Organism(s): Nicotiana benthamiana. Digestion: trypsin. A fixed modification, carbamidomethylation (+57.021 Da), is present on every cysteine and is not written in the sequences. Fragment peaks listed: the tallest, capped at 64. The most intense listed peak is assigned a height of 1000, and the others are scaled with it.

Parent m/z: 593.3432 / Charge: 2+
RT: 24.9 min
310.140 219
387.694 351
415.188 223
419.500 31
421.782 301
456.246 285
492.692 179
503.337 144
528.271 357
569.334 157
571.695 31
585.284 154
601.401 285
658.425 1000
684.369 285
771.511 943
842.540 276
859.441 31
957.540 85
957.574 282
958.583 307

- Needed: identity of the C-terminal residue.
  It is lysine (K).

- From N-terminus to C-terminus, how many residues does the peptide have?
  The peptide is 11 residues long.

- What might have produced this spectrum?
  DIDALGVLNKK, 99%

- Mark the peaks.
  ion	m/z
y5	601.401
y6	658.425
y7	771.511
y8	842.540
y8^2	421.782
y9	957.574
b4	415.188
b5	528.271
b6	585.284
b7	684.369
y9+i	958.583